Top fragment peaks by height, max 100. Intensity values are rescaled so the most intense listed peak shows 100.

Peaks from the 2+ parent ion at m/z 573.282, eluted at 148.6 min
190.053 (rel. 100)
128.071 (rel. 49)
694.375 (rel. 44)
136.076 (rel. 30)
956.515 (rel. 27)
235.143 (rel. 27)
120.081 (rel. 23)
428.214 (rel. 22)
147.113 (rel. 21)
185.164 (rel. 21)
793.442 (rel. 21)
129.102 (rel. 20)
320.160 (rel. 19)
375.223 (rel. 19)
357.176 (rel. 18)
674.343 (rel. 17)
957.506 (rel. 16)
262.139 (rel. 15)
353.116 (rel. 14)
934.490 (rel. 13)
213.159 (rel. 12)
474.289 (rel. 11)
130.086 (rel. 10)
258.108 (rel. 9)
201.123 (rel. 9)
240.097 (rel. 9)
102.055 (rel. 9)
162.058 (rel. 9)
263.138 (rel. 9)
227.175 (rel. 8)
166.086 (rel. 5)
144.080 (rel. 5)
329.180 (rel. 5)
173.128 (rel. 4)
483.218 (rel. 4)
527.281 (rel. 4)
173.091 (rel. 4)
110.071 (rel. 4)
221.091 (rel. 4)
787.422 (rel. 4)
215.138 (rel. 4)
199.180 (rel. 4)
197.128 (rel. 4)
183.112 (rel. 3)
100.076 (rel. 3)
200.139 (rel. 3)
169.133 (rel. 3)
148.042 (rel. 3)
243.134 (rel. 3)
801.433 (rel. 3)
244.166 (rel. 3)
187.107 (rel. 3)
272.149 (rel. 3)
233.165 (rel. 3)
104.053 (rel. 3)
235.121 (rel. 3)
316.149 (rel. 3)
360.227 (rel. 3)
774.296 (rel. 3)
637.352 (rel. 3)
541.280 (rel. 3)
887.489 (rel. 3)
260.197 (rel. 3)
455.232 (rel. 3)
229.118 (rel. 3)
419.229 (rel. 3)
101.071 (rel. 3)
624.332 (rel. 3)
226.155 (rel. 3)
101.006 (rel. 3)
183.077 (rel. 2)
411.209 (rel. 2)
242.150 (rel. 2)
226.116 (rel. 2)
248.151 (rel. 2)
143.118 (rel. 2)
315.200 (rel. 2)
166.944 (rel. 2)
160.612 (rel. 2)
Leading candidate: [Acetyl]-M[Oxidation]YVGYVLDK
Reliability: almost certain
Modified residues: acetylation on the N-terminus and oxidation on M1; Elemental formula: C53H80N10O16S; Monoisotopic mass: 1144.5474 Da; Matched intensity: 58%; Backbone bonds with an ion: 8 of 8; Source protein: Homeobox protein CDX-1 (CDX1, P47902); Residues: 1-9; Precursor neutral mass: 1144.549 Da; Order not fixed by the main ion series: none
Peaks accounted for:
  104.053 imm M
  129.102 y1-H2O+
  130.086 y1-NH3+
  136.076 imm Y
  147.113 y1+
  162.058 a1+
  185.164 internal VL-CO
  190.053 b1+
  201.123 internal LD-CO
  213.159 internal VL
  221.091 internal GY
  229.118 internal LD
  235.143 internal YV-CO
  262.139 y2+
  263.138 internal YV
  320.160 internal YVG
  353.116 b2+
  375.223 y3+
  419.229 internal VGYV
  474.289 y4+
  541.280 precursor-CH4SO++
  637.352 y5+
  694.375 y6+
  793.442 y7+
  956.515 y8+

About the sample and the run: The sample was prepared from Homo sapiens. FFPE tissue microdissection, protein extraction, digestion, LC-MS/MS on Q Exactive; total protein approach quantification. Sample conditions: material: colorectal tissue, microdissected cells (FFPE); clinical group: adenoma. Digestion enzyme: trypsin. Fragmentation: HCD.